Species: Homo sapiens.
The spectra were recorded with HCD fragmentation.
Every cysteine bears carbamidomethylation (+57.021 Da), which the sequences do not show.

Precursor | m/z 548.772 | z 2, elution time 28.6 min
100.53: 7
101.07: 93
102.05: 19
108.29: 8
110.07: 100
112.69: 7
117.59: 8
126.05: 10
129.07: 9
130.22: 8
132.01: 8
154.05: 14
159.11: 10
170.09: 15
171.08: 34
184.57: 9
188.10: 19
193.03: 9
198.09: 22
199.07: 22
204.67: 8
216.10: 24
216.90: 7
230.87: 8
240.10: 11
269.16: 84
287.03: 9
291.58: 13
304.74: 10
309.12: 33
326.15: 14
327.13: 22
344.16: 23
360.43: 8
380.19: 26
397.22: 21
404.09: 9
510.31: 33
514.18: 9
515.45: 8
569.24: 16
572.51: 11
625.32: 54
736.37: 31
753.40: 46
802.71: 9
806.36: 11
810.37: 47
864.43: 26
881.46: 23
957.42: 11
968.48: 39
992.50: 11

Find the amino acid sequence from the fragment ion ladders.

Precursor: m/z 548.772; charge: 2+; neutral mass: 1095.529 Da.

For the y series, read from the C-terminus and start from water plus a proton (19.018):
y2 269.16: +250.14 = a gap, perhaps H + L/I
y3 397.22: +128.06 = Q
y4 510.31: +113.09 = L/I
y5 625.32: +115.01 = D
y6 753.40: +128.08 = Q
y7 881.46: +128.06 = Q
y8 968.48: +87.02 = S
The whole peptide (MH+) lies 128.06 above the last y ion, matching Q

The b series goes from the N-terminus, and its starting value is a proton (1.007):
b2 216.10: +215.09 = a gap, perhaps N + T, or Q + S
b3 344.16: +128.06 = Q

Reading, N- to C-terminus: QSQQDLQ[250.14 Da] (unresolved stretches are given as masses). Each L may be isoleucine.

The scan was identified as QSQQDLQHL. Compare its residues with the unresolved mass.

250.14 Da is HL, whose residues add up to 250.143.
The whole peptide comes to 1095.531 Da, against 1095.529 measured.

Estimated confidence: near certain
Peak labels: 101.07 a1, 110.07 H immonium, 188.10 a2, 198.09 b2-H2O, 199.07 b2-NH3, 216.10 b2, 269.16 y2, 326.15 b3-H2O, 327.13 b3-NH3, 344.16 b3, 380.19 y3-NH3, 397.22 y3, 510.31 y4, 569.24 b5-H2O, 625.32 y5, 736.37 y6-NH3, 753.40 y6, 810.37 b7-H2O, 864.43 y7-NH3, 881.46 y7, 968.48 y8